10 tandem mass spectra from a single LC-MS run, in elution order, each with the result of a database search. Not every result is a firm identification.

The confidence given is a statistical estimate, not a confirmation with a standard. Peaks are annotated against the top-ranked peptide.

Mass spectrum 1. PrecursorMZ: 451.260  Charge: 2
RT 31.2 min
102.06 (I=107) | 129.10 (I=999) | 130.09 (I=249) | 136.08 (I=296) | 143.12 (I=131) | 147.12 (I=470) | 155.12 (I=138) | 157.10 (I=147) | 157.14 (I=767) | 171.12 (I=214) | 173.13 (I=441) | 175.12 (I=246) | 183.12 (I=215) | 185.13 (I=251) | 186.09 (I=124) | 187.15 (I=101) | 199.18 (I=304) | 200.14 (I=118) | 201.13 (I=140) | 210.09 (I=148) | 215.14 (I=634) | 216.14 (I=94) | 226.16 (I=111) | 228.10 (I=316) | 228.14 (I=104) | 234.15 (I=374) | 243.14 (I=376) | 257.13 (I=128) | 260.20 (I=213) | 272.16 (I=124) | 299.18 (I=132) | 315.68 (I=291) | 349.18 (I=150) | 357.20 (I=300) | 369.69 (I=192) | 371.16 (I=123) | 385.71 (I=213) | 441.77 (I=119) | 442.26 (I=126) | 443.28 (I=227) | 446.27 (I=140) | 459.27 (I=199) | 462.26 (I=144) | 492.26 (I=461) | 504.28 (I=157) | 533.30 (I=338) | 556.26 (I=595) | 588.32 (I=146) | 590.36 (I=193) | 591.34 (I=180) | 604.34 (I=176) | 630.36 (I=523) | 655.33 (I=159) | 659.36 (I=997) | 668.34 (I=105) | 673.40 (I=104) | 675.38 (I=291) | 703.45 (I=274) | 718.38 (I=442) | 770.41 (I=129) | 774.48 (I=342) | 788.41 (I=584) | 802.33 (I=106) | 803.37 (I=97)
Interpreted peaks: 129.10 -> y1-H2O; 630.36 -> y6; 147.12 -> y1; 533.30 -> y5; 357.20 -> y7-H2O 2+; 315.68 -> y6 2+; 130.09 -> y1-NH3; 171.12 -> b2; 385.71 -> y8-H2O 2+; 260.20 -> y2; 446.27 -> y4; 143.12 -> a2; 272.16 -> b3; 371.16 -> PSGE internal; 102.06 -> imm(E)
Rank 1: LGTPSGEIK
Certainty: 99%
Share of listed intensity explained: 26%
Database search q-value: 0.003

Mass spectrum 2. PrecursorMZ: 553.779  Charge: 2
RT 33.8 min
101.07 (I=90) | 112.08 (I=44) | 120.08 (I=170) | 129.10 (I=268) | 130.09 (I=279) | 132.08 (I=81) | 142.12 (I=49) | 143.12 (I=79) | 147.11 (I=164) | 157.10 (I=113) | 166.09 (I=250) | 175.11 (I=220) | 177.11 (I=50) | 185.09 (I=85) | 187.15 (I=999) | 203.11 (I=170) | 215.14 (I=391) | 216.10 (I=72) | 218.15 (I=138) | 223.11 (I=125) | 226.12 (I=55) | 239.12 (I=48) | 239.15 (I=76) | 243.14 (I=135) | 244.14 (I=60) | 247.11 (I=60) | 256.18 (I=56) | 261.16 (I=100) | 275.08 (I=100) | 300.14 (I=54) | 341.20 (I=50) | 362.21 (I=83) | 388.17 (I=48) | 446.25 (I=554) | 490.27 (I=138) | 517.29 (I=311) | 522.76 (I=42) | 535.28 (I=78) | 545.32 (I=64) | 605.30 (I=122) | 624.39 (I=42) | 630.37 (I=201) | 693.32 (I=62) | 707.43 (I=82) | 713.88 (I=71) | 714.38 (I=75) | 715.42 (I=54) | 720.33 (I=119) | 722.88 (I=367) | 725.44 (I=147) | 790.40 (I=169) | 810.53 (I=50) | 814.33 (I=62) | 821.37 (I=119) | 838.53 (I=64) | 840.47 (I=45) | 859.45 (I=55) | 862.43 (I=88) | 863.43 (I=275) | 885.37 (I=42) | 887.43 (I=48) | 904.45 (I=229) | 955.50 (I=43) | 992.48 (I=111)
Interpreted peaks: 446.25 -> y4; 517.29 -> y5; 130.09 -> y1-NH3; 129.10 -> y1-H2O; 904.45 -> y8; 175.11 -> a2; 630.37 -> y6; 203.11 -> b2; 790.40 -> y7; 147.11 -> y1; 218.15 -> y2; 185.09 -> b2-H2O; 300.14 -> APM internal; 388.17 -> NC(cam)L internal; 887.43 -> y8-NH3
Rank 1: TTNC(cam)LAPMAK
Certainty: 99%
Share of listed intensity explained: 34%
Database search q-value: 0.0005

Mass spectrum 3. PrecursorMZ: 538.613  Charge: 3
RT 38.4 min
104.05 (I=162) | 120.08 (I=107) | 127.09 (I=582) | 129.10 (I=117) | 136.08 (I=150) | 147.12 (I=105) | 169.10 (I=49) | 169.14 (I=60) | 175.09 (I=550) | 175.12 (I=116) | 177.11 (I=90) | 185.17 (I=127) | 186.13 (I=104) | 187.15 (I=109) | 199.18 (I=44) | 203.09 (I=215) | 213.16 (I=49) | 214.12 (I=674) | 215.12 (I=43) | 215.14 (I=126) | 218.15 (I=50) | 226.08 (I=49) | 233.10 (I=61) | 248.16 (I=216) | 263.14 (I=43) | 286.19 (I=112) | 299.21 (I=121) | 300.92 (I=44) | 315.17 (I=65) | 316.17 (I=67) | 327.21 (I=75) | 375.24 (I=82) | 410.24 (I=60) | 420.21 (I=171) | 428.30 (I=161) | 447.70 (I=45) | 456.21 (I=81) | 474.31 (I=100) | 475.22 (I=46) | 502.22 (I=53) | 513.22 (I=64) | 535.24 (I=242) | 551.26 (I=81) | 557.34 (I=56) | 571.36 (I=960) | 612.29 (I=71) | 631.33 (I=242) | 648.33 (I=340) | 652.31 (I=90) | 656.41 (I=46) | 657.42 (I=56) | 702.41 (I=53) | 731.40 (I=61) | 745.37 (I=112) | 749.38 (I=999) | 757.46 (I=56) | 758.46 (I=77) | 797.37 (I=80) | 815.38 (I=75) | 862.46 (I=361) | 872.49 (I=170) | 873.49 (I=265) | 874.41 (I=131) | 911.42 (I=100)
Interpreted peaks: 571.36 -> y5; 104.05 -> imm(M); 175.12 -> y1; 286.19 -> y5 2+; 911.42 -> b8; 474.31 -> y4; 375.24 -> y3; 456.21 -> b8 2+; 797.37 -> b7; 612.29 -> b5; 513.22 -> b4; 702.41 -> y6; 447.70 -> b8-NH3 2+
Rank 1: VM(ox)HEVGQNMPVSLR via the M+1 peak
Certainty: 90%
Runners-up: VMH(ox)EVGQNMPVSLR via the M+1 peak (confidence 10%)
Share of listed intensity explained: 20%
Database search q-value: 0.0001
From protein: L-serine dehydratase (sdaAA, A0A1D2LXS2)

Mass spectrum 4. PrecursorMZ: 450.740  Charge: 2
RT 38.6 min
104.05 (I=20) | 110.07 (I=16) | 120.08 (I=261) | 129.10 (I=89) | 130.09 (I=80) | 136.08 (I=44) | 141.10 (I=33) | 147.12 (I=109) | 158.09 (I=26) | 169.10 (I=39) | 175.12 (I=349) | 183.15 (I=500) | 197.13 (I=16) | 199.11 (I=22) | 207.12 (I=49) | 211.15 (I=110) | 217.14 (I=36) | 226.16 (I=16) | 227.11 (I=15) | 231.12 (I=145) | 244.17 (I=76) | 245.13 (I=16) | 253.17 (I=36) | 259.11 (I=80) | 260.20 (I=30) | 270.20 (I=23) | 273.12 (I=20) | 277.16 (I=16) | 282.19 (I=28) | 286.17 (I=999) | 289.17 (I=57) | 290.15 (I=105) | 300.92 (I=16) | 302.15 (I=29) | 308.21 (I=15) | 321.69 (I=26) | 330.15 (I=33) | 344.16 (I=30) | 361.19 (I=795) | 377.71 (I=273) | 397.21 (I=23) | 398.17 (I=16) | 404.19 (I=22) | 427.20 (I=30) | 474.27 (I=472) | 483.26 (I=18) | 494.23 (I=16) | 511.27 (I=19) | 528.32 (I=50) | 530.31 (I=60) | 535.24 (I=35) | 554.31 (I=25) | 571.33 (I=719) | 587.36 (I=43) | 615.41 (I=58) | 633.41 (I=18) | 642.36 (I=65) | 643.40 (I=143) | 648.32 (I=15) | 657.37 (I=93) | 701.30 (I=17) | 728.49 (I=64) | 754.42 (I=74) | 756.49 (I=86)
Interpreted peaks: 286.17 -> y5 2+; 361.19 -> y3; 571.33 -> y5; 183.15 -> PI-CO internal; 474.27 -> y4; 175.12 -> y1; 120.08 -> imm(F); 231.12 -> a2; 211.15 -> PI internal; 290.15 -> y2; 259.11 -> b2; 642.36 -> y6; 169.10 -> AP internal; 141.10 -> AP-CO internal; 330.15 -> b3; 427.20 -> b4; 344.16 -> y3-NH3; 302.15 -> a3; 158.09 -> y1-NH3; 321.69 -> y6 2+; 397.21 -> PIAD internal; 273.12 -> y2-NH3; 277.16 -> y5-H2O 2+
Rank 1: (pyro)-EFAPIADR
Certainty: 75%
Runners-up: other (confidence 25%)

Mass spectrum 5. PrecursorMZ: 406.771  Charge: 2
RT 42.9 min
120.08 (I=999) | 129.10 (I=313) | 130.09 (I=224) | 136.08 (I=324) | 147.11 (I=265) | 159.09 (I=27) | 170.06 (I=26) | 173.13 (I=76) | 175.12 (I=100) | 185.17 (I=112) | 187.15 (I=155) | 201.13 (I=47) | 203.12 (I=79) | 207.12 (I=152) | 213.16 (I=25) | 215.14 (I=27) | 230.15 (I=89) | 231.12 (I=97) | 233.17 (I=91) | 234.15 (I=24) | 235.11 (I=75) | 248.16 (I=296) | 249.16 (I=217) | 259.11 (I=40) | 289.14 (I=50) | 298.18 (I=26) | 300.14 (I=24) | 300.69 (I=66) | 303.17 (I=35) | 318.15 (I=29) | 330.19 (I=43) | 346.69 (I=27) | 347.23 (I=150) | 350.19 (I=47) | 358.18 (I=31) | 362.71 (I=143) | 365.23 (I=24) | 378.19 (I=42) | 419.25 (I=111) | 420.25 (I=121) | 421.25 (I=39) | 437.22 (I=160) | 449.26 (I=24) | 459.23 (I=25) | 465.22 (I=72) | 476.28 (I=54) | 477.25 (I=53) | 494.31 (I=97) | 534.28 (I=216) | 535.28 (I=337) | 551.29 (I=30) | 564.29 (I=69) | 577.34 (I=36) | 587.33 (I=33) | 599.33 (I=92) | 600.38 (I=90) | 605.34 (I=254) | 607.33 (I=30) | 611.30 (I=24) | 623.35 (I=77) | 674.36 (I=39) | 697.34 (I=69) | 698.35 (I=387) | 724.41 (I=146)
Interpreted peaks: none made
Rank 1: unassigned

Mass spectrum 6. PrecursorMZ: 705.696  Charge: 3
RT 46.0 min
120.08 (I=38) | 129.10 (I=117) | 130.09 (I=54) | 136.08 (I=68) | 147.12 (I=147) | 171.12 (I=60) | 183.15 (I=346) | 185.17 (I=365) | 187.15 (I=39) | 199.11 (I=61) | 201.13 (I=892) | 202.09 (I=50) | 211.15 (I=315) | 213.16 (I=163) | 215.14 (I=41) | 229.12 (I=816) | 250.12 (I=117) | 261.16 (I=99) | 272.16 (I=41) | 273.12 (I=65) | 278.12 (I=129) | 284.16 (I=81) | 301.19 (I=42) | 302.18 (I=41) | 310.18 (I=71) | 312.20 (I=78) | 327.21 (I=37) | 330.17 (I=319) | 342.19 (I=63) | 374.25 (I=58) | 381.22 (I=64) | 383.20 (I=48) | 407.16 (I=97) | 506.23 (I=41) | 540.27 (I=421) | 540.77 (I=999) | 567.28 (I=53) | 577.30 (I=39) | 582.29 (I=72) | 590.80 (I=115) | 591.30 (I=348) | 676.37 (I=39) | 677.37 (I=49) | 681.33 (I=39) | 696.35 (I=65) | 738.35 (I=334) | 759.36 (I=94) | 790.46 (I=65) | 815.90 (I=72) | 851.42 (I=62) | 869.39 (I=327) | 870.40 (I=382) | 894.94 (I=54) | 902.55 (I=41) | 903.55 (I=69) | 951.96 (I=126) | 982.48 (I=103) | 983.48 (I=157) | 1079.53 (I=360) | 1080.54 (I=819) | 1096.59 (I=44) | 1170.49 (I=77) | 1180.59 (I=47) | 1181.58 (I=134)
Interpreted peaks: 185.17 -> a2; 213.16 -> b2; 147.12 -> y1; 951.96 -> y17 2+; 129.10 -> y1-H2O; 261.16 -> y2; 759.36 -> y13 2+; 815.90 -> y14 2+; 310.18 -> b3-NH3; 136.08 -> imm(Y); 851.42 -> y15 2+; 374.25 -> y3; 130.09 -> y1-NH3; 894.94 -> y16 2+; 327.21 -> b3
Rank 1: VLNSAIAN(deam)AEHNYDLDINK
Certainty: 50%
Runners-up: VLNSAIANAEHN(deam)YDLDINK (confidence 30%); other (confidence 20%)

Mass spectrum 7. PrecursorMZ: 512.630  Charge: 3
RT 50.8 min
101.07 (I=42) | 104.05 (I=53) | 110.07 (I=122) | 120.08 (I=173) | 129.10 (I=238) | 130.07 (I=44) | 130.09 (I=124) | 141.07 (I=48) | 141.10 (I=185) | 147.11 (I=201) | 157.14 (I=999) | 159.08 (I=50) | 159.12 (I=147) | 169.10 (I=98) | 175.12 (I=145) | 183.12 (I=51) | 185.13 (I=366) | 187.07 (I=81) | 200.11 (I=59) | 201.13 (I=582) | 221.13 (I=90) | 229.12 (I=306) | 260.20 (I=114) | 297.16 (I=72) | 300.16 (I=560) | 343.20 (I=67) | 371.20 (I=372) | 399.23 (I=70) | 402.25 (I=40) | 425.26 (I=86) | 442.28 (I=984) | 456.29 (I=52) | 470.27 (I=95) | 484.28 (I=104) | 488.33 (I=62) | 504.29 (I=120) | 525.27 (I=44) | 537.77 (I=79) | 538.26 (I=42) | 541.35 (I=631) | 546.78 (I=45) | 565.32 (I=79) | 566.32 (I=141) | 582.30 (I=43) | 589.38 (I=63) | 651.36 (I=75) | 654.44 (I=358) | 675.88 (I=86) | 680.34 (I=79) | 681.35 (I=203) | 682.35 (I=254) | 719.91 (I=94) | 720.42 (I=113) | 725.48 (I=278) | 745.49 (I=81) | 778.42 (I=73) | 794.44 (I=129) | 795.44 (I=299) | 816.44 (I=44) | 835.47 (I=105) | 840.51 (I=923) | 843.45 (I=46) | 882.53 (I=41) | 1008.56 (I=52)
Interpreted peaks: 129.10 -> y1-H2O; 147.11 -> y1; 141.10 -> a2; 130.09 -> y1-NH3; 110.07 -> imm(H); 260.20 -> y2; 169.10 -> b2; 719.91 -> y13 2+; 675.88 -> y12-NH3 2+; 745.49 -> y7; 537.77 -> b10-H2O 2+; 297.16 -> b3; 546.78 -> b10 2+; 525.27 -> b5; 582.30 -> b11 2+; 101.07 -> imm(Q); 538.26 -> b10-NH3 2+
Rank 1: PAQLDEHSLTAILK
Certainty: 90%
Share of listed intensity explained: 15%
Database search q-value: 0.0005

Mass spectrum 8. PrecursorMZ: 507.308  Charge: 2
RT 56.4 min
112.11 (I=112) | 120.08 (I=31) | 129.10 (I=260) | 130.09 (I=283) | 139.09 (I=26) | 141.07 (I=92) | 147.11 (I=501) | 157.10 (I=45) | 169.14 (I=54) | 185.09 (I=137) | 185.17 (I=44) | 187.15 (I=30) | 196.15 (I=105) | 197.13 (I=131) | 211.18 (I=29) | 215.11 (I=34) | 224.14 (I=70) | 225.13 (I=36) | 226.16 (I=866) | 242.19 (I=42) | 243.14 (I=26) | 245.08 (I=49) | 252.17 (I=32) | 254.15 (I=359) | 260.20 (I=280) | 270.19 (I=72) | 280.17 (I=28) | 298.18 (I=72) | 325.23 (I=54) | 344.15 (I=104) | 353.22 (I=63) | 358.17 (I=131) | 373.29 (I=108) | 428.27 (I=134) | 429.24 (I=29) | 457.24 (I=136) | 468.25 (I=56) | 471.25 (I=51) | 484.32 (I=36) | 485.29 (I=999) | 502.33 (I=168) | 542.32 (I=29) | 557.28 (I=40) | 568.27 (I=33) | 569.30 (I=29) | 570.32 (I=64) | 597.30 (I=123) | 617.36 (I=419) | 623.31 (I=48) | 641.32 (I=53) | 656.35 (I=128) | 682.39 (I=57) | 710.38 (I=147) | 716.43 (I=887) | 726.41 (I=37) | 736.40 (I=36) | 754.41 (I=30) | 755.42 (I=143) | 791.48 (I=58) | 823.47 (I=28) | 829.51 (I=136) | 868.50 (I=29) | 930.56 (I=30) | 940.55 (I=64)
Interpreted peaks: 716.43 -> y6; 147.11 -> y1; 617.36 -> y5; 130.09 -> y1-NH3; 260.20 -> y2; 129.10 -> y1-H2O; 502.33 -> y4; 185.09 -> b2; 457.24 -> IVDE internal; 829.51 -> y7; 358.17 -> DEL internal; 373.29 -> y3; 344.15 -> VDE internal; 270.19 -> a3; 298.18 -> b3; 641.32 -> b6; 471.25 -> DELL internal; 245.08 -> DE internal; 623.31 -> b6-H2O; 157.10 -> a2; 242.19 -> y2-H2O; 726.41 -> a7; 484.32 -> y4-H2O; 736.40 -> b7-H2O; 225.13 -> EL-H2O internal; 215.11 -> VD internal; 930.56 -> y8; 754.41 -> b7; 429.24 -> TIVD internal; 280.17 -> b3-H2O; 243.14 -> EL internal
Rank 1: T(-h2o)TIVDELLK
Certainty: 70%
Runners-up: T(-h2o)TLVDELLK (confidence 15%)

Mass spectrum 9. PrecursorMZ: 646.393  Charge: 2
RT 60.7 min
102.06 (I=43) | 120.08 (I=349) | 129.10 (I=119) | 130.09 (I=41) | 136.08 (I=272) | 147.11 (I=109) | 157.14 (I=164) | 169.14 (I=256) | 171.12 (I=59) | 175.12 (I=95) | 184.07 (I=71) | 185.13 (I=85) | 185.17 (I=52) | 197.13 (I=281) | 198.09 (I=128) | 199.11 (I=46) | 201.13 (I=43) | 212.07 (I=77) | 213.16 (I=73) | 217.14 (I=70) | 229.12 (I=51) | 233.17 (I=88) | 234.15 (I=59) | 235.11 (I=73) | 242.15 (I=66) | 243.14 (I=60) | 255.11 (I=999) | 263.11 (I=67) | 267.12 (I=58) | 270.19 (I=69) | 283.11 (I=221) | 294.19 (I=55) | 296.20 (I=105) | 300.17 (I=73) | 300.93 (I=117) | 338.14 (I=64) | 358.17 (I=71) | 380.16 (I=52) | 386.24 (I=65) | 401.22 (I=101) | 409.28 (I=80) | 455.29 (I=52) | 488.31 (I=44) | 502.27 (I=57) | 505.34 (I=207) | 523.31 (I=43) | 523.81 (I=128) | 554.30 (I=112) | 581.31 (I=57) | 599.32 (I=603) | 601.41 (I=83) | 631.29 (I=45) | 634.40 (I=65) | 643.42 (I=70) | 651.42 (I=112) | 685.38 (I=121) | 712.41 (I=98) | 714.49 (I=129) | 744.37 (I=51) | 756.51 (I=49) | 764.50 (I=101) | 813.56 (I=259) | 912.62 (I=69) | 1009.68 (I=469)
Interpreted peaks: 255.11 -> a4; 1009.68 -> y9; 813.56 -> y7; 283.11 -> b4; 505.34 -> y9 2+; 714.49 -> y6; 129.10 -> y1-H2O; 651.42 -> PVVIIE internal; 147.11 -> y1; 296.20 -> PVV internal; 212.07 -> b3; 184.07 -> a3; 912.62 -> y8; 380.16 -> b5; 455.29 -> VIIE internal; 488.31 -> y4; 102.06 -> imm(E); 130.09 -> y1-NH3
Rank 1: GD(-h2o)GAPVVIIELVK
Certainty: 85%
Runners-up: other (confidence 15%)
Share of listed intensity explained: 39%
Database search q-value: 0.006
From protein: Large ribosomal subunit protein bL17 (rplQ, A0A1D2LJE7)

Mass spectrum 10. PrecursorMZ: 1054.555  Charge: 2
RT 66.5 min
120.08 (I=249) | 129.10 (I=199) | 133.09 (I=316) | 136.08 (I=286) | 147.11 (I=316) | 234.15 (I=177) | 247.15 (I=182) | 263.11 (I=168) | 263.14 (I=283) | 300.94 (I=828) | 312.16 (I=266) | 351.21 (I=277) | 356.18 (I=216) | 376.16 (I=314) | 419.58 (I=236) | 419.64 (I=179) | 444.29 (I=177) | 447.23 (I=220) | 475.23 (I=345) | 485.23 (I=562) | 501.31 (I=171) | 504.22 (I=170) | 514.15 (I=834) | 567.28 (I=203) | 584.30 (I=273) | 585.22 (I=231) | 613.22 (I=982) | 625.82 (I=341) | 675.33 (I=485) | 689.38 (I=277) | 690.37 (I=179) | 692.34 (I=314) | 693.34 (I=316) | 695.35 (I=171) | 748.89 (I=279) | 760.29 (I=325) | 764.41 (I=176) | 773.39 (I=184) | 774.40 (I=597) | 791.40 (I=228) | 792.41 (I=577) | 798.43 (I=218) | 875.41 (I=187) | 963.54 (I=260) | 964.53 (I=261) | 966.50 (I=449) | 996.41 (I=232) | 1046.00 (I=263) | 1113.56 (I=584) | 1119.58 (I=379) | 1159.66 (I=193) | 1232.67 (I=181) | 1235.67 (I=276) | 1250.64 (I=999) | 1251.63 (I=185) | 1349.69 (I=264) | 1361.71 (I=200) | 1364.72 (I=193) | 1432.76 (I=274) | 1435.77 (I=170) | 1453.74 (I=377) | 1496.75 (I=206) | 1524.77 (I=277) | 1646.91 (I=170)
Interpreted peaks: 675.33 -> b6; 1119.58 -> y11; 475.23 -> b4; 147.11 -> y1; 376.16 -> b3; 136.08 -> imm(Y); 689.38 -> y7; 1432.76 -> y14; 447.23 -> a4; 1361.71 -> y13; 129.10 -> y1-H2O; 875.41 -> b8; 1232.67 -> y12; 234.15 -> y2; 444.29 -> y4; 764.41 -> y15-H2O 2+; 501.31 -> y5
Rank 1: YPDVSLAELGEMLSTGPISK via the M+1 peak
Certainty: 99%
Share of listed intensity explained: 22%
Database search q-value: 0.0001
From protein: Probable cell division protein WhiA (whiA, A0A1D2LG25)

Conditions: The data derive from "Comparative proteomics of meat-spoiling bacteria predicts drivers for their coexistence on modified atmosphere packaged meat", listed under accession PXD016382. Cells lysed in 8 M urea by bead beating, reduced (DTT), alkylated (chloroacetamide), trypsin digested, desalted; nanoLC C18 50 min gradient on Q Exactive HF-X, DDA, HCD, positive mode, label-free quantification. Experimental condition: material: bacterial cells; medium: meat simulation medium; time: exponential growth phase. Proteins were digested with trypsin. Run on Q Exactive HF-X, fragmented with HCD.